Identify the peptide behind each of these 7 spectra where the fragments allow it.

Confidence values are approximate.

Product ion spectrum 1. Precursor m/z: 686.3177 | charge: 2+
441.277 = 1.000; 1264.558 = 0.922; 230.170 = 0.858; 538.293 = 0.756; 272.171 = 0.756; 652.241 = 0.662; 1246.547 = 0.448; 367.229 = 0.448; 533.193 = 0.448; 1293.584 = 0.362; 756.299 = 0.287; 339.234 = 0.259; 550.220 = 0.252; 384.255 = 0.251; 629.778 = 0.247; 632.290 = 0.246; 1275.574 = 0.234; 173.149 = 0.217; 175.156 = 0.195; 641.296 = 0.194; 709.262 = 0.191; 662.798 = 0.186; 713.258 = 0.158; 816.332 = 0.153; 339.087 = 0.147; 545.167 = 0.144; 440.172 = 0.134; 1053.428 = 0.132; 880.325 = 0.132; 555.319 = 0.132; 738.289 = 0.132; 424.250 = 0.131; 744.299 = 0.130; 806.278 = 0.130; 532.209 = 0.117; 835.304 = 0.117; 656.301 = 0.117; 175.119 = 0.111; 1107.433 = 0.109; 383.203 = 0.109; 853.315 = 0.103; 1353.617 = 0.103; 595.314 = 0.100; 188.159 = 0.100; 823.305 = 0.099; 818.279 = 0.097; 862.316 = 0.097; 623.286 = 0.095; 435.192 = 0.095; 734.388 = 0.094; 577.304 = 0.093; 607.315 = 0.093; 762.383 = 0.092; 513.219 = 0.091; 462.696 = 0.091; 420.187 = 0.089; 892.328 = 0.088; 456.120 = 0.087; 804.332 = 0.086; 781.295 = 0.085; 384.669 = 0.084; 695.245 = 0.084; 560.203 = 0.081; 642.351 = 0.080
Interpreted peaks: 175.119 is y1 +R; 272.171 is y2 +P; 367.229 is b1 +[+229.1629]-H; 424.250 is b2 +G; 538.293 is b3 +N; 762.383 is b5 +SH; 816.332 is y7-18; 607.315 is b4-18; 339.234 is a1; 734.388 is a5; 339.087 is internal-QGE[+23.9581]; 230.170 is whole tag
Putative peptide: [+229.1629]-HGNSHQGEPR plus an aluminium ion in place of three protons (+23.958 Da), site not determined [fairly high, 90%]

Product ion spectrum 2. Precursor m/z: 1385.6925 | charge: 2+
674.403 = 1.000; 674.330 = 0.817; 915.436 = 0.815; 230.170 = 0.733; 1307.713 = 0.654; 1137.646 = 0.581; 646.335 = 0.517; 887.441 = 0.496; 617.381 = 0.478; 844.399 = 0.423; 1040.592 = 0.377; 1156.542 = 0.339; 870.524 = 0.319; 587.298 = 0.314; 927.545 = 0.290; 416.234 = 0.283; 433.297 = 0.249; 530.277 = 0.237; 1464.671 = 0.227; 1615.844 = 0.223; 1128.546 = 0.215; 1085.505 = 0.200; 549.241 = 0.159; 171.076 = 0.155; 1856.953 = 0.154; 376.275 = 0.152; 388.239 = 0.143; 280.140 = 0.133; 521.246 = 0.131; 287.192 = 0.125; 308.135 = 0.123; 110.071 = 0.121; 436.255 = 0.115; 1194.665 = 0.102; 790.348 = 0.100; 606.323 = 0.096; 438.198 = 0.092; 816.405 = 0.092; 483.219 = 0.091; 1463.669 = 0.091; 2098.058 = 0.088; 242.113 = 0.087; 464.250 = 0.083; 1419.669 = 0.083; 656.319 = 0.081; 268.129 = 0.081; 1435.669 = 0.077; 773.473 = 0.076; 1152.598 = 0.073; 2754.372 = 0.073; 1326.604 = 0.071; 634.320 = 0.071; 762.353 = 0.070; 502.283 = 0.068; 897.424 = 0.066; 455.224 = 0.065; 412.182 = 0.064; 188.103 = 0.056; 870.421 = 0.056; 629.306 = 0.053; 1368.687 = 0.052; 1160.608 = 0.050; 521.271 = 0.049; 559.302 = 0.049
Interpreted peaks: 376.275 is y1 +K[+229.1629]; 433.297 is y2 +G; 617.381 is y4 +PS; 674.403 is y5 +G; 773.473 is y6 +V; 870.524 is y7 +P; 927.545 is y8 +G; 1040.592 is y9 +P[+15.9949]; 1137.646 is y10 +P; 1194.665 is y11 +G; 1307.713 is y12 +P[+15.9949]; 287.192 is b1 +[+229.1629]-G; 416.234 is b2 +E; 530.277 is b3 +N; 587.298 is b4 +G; 674.330 is b5 +S; 844.399 is b7 +P[+15.9949]G; 915.436 is b8 +A; 1085.505 is b10 +P[+15.9949]G; 1156.542 is b11 +A; 1326.604 is b13 +P[+15.9949]G; 1463.669 is b14 +H; 656.319 is b5-18; 897.424 is b8-18; 388.239 is a2; 502.283 is a3; 559.302 is a4; 646.335 is a5; 816.405 is a7; 887.441 is a8; 1128.546 is a11; 1435.669 is a14; 171.076 is internal-P[+15.9949]G; 242.113 is internal-P[+15.9949]GA; 268.129 is internal-P[+15.9949]GP; 308.135 is internal-P[+15.9949]GH; 412.182 is internal-P[+15.9949]GAP[+15.9949]G; 438.198 is internal-P[+15.9949]GPP[+15.9949]G; 464.250 is internal-PP[+15.9949]GPV; 483.219 is internal-P[+15.9949]GAP[+15.9949]GA; 521.271 is internal-PP[+15.9949]GPVG; 549.241 is internal-P[+15.9949]GAP[+15.9949]GH; 110.071 is immonium H; 230.170 is whole tag
Putative peptide: [+229.1629]-GENGSP[+15.9949]GAP[+15.9949]GAP[+15.9949]GHP[+15.9949]GPP[+15.9949]GPVGPSGK[+229.1629] [medium, 75%]

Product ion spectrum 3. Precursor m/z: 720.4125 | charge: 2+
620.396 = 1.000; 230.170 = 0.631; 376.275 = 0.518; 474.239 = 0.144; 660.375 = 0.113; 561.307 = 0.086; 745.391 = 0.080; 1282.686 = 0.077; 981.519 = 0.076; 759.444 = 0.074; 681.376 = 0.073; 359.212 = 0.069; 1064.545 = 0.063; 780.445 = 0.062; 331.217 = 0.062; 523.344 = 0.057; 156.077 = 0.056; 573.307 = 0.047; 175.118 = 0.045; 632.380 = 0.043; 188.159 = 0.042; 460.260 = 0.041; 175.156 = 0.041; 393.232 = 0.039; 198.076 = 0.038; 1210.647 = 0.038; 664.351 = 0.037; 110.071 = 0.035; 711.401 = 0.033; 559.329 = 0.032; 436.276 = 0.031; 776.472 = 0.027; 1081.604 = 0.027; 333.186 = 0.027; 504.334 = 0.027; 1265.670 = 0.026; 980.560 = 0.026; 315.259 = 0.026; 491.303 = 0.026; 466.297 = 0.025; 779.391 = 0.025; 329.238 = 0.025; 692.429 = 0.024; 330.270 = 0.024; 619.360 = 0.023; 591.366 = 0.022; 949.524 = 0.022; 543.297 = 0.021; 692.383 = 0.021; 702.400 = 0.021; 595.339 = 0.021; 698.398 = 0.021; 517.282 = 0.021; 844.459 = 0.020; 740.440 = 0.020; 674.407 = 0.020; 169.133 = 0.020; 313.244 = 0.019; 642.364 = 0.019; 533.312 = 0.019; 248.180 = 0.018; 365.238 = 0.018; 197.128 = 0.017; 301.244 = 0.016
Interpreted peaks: 376.275 is y1 +K[+229.1629]; 491.303 is y2 +D; 681.376 is y3 +W[+3.9949]; 780.445 is y4 +V; 980.560 is y6 +TV; 1081.604 is y7 +T; 359.212 is b1 +[+229.1629]-E; 460.260 is b2 +T; 561.307 is b3 +T; 660.375 is b4 +V; 759.444 is b5 +V; 949.524 is b6 +W[+3.9949]; 1064.545 is b7 +D; 664.351 is y3-17; 543.297 is b3-18; 642.364 is b4-18; 331.217 is a1; 533.312 is a3; 632.380 is a4; 711.401 is precursor-18^2+; 230.170 is whole tag
Putative peptide: [+229.1629]-ETTVVW[+3.9949]DK[+229.1629] [fairly high, 90%]
Elemental formula: C59[13C]8H108N12[15N]2O20; Share of listed intensity explained: 46%; Residues whose order the peaks leave open: none

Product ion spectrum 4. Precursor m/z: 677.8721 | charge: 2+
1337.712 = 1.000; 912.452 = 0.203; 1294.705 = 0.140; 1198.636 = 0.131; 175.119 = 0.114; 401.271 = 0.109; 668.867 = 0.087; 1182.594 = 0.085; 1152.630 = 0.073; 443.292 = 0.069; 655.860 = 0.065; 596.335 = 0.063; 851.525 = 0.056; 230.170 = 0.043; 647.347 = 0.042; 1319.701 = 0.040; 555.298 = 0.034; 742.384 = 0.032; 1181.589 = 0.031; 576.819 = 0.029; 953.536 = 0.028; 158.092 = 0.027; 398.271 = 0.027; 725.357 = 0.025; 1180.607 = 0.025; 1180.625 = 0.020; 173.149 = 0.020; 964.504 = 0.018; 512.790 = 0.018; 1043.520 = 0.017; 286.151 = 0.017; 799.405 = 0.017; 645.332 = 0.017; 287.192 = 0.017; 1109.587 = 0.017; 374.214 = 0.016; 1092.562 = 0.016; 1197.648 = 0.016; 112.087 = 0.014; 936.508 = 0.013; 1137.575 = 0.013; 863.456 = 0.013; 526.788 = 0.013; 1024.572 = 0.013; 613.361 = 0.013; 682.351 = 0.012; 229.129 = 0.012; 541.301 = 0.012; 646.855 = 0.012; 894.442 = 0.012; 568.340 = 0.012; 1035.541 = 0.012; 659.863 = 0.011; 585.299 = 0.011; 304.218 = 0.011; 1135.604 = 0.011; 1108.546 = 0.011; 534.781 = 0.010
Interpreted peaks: 175.119 is y1 +R; 374.214 is y4 +AGA; 645.332 is y7 +P[+15.9949]GT; 742.384 is y8 +P; 799.405 is y9 +G; 912.452 is y10 +P[+15.9949]; 534.781 is y11^2+ +R; 287.192 is b1 +[+229.1629]-G; 443.292 is b2 +R; 613.361 is b4 +P[+15.9949]G; 526.788 is b9^2+; 1109.587 is b10 +G; 555.298 is b10^2+; 1180.625 is b11 +A; 158.092 is y1-17; 229.129 is y2-17; 286.151 is y3-17; 725.357 is y8-17; 894.442 is y10-18; 596.335 is b4-17; 863.456 is b7-17; 964.504 is b8-17; 1035.541 is b9-17; 1092.562 is b10-17; 1152.630 is a11; 668.867 is precursor-18^2+; 112.087 is immonium R-17; 230.170 is whole tag
Putative peptide: [+229.1629]-GRP[+15.9949]GPP[+15.9949]GTAGAR [medium, 75%]

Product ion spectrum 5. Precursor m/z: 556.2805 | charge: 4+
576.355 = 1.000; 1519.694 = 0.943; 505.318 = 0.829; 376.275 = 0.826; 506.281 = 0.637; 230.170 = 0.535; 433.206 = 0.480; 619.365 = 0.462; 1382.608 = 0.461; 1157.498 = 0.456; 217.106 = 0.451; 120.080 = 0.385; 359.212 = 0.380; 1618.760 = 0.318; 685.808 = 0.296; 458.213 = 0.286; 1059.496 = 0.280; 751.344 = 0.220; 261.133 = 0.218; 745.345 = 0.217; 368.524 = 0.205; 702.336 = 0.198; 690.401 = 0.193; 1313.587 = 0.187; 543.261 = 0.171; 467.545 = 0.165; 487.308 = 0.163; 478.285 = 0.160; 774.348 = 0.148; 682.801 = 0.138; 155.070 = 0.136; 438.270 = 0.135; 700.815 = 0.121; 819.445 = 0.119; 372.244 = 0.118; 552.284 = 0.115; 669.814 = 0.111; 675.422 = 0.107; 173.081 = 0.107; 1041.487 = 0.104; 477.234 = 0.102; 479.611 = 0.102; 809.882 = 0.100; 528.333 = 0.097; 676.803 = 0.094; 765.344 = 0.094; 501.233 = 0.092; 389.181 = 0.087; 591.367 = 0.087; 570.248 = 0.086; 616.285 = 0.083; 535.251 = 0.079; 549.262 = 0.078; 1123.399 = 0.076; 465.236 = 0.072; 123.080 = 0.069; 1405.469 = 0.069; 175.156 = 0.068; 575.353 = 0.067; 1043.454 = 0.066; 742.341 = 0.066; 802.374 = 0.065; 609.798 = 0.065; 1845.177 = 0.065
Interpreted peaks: 376.275 is y1 +K[+229.1629]; 505.318 is y2 +E; 576.355 is y3 +A; 675.422 is y4 +V; 609.798 is y9^2+; 702.336 is y11^2+ +GQ; 802.374 is y13^2+ +AE; 359.212 is b1 +[+229.1629]-E; 506.281 is b2 +F; 619.365 is b3 +L; 690.401 is b4 +A; 819.445 is b5 +E; 1157.498 is b8 +GQD[+37.9469]; 1313.587 is b10 +VG; 487.308 is y2-18; 1382.608 is b11-18; 478.285 is a2; 591.367 is a3; 120.080 is immonium F; 230.170 is whole tag
Putative peptide: [+229.1629]-EFLAEGQDVGSFVAEK[+229.1629] with a calcium ion in place of two protons (+37.947 Da); the site is not settled [fairly high, 90%]

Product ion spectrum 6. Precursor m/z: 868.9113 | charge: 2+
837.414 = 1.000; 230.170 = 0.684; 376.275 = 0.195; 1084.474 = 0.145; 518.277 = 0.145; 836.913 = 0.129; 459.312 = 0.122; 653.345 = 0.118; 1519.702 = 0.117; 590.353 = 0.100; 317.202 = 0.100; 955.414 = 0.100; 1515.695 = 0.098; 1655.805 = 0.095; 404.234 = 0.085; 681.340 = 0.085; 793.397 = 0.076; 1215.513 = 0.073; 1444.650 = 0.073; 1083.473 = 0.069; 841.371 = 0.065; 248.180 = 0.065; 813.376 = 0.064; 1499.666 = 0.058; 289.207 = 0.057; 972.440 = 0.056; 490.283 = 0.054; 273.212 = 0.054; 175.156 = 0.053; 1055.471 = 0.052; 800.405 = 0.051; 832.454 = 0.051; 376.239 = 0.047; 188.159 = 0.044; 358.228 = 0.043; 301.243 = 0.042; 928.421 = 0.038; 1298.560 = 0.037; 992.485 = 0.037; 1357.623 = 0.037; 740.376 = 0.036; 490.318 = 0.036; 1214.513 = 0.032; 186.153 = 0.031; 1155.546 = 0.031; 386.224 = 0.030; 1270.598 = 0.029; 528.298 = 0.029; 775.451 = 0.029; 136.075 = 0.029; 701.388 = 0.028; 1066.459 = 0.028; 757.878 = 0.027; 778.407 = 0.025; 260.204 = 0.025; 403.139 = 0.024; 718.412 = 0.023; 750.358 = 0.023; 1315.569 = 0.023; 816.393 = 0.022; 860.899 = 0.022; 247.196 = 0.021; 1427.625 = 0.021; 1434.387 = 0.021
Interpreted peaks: 376.275 is y1 +K[+229.1629]; 317.202 is b1 +[+229.1629]-S; 404.234 is b2 +S; 518.277 is b3 +N; 681.340 is b4 +Y; 841.371 is b5 +C[+57.0215]; 955.414 is b6 +N; 1083.473 is b7 +Q; 1214.513 is b8 +M; 459.312 is y2-64; 590.353 is y3-64; 718.412 is y4-64; 832.454 is y5-64; 992.485 is y6-64; 1155.546 is y7-64; 386.224 is b2-18; 289.207 is a1; 376.239 is a2; 490.283 is a3; 653.345 is a4; 813.376 is a5; 1055.471 is a7; 836.913 is precursor-64^2+; 403.139 is internal-C[+57.0215]NQ; 136.075 is immonium Y; 230.170 is whole tag
Putative peptide: [+229.1629]-SSNYC[+57.0215]NQMM[+15.9949]K[+229.1629] [fairly high, 90%] or [+229.1629]-SSNYC[+57.0215]NQM[+15.9949]MK[+229.1629] [very low, 10%]
Positional isomers that this scan does not fully resolve.
Elemental formula: C65[13C]8H119N17[15N]2O23S3; Share of listed intensity explained: 48%; Termini: one end was not made by the enzyme; Residues whose order the peaks leave open: none

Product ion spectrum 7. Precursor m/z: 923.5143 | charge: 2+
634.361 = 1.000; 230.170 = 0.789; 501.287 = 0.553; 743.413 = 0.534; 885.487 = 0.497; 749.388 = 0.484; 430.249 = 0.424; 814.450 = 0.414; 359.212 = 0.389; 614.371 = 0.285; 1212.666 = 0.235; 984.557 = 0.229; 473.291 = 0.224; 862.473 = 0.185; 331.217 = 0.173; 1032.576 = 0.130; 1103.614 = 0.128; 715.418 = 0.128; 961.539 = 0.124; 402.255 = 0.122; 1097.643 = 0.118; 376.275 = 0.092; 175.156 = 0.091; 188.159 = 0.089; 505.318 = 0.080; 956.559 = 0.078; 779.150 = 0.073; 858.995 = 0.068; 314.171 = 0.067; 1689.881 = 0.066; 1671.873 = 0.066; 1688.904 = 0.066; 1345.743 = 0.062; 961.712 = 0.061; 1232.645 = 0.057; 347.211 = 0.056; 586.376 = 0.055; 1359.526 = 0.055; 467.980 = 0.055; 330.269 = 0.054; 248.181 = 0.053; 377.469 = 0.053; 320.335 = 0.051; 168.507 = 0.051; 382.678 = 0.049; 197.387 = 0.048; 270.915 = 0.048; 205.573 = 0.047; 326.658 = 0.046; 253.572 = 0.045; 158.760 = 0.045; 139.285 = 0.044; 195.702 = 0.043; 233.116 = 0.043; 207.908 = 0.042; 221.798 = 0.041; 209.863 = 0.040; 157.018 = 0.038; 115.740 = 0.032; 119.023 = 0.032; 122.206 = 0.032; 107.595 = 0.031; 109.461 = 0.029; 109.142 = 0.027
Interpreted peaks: 634.361 is y3 +K[+229.1629]EE; 749.388 is y4 +N[+0.9840]; 862.473 is y5 +L; 961.539 is y6 +V; 1032.576 is y7 +A; 1103.614 is y8 +A; 1345.743 is y10 +LE; 359.212 is b1 +[+229.1629]-E; 430.249 is b2 +A; 501.287 is b3 +A; 614.371 is b4 +L; 743.413 is b5 +E; 814.450 is b6 +A; 885.487 is b7 +A; 984.557 is b8 +V; 1097.643 is b9 +L; 1212.666 is b10 +N[+0.9840]; 331.217 is a1; 402.255 is a2; 473.291 is a3; 586.376 is a4; 715.418 is a5; 956.559 is a8; 314.171 is internal-ALE; 230.170 is whole tag
Putative peptide: [+229.1629]-EAALEAAVLN[+0.9840]K[+229.1629]EE [high, 99%]
Elemental formula: C75[13C]8H138N16[15N]2O28; Share of listed intensity explained: 78%; Residues whose order the peaks leave open: K11-E13

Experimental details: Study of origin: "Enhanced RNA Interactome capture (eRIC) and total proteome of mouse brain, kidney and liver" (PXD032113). Organism(s): Mus musculus. Organ cryosections UV-crosslinked (254 nm) or not, lysed, poly(A) RNPs captured on LNA2.T beads and RNase-eluted; SP3 digestion, TMT10plex labelling, high-pH fractionation; nano-LC C18 on Orbitrap Fusion Lumos, positive DDA. Proteins were cut into peptides with trypsin. The instrument was Orbitrap Fusion Lumos.